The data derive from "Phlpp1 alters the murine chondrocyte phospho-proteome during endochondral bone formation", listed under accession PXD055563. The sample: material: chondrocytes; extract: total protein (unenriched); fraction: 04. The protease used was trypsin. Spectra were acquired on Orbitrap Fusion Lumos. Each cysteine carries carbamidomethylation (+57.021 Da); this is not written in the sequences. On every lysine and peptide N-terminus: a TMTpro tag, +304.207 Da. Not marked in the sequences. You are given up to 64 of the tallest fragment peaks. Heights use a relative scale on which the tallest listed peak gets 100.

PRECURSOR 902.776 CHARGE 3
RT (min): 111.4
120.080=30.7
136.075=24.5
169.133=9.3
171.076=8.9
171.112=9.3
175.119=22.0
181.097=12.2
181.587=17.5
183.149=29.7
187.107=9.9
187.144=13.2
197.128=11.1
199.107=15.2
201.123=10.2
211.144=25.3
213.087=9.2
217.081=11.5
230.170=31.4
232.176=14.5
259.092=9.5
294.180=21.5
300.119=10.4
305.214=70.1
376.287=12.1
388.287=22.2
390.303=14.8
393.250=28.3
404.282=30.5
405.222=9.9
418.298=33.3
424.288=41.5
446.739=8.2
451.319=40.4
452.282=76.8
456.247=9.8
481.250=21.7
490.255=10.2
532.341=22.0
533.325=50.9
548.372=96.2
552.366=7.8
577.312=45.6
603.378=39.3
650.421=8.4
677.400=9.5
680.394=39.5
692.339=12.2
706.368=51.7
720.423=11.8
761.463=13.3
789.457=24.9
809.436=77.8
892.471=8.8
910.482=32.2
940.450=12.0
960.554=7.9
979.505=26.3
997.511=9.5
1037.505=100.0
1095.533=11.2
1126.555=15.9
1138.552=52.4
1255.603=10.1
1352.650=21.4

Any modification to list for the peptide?
No, nothing to report.

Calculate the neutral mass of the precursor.
Applying (m/z − 1.00728) × 3 yields 2705.306 Da.

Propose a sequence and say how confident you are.
VEFETSEEVDVTPTFDTMGLR
How sure: high, 99%

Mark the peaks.
Imm-F = 120.08; y1 = 175.12; intact tag = 305.21; a1 = 376.29; b1 = 404.28; b2 = 533.33; y5 = 577.31; b3 = 680.39; y6 = 692.34; b4 = 809.44; b5-H2O = 892.47; b5 = 910.48; y8 = 940.45; b6-H2O = 979.51; b6 = 997.51; y9 = 1037.51; b7 = 1126.56; y10 = 1138.55; b8 = 1255.60; y12 = 1352.65